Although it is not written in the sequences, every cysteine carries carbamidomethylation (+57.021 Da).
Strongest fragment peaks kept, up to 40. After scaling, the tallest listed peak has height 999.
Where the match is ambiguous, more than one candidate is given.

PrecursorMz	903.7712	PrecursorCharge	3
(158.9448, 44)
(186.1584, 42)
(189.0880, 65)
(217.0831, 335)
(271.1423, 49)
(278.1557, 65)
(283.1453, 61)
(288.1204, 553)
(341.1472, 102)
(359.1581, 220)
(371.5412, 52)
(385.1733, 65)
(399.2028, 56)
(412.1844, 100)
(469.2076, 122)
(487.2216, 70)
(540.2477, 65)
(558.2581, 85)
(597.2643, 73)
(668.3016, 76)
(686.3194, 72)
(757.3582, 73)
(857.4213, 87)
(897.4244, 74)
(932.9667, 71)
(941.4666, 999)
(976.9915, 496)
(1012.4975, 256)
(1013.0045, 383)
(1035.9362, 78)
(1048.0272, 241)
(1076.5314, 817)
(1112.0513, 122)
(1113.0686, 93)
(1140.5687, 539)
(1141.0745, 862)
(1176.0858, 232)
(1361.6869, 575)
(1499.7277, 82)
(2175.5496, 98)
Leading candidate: SEAAAGAGAAAPASQHPATGTGAVQTEAMK (0.90)
Mods: none | Chemical formula: C111H181N35O42S | Theoretical neutral mass: 2708.2824 Da | Error: +3.5 ppm | Backbone bonds with an ion: 13 of 29 | Source protein: Caprin-1 (CAPRIN1, Q14444) | Precursor neutral mass: 2708.292 Da | Stretches of unproven order: S1-E2, P12-A13, S14-H16, P17-A28, M29-K30
Assignments: 189.0880 -> a2; 217.0831 -> b2; 271.1423 -> AAAG internal; 278.1557 -> y2; 288.1204 -> b3; 341.1472 -> b4-H2O; 359.1581 -> b4; 412.1844 -> b5-H2O; 469.2076 -> b6-H2O; 487.2216 -> b6; 540.2477 -> b7-H2O; 558.2581 -> b7; 597.2643 -> b8-H2O; 668.3016 -> b9-H2O; 686.3194 -> b9; 757.3582 -> b10; 857.4213 -> y17++; 932.9667 -> y19-NH3++; 941.4666 -> y19++; 976.9915 -> y20++; 1012.4975 -> y21++; 1013.0045 -> y21++ 13C; 1048.0272 -> y22++; 1076.5314 -> y23++; 1112.0513 -> y24++; 1140.5687 -> y25++; 1141.0745 -> y25++ 13C; 1176.0858 -> y26++; 1361.6869 -> y14; 1499.7277 -> b18-NH3

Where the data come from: The origin of the sample is Homo sapiens. Acquired with HCD fragmentation.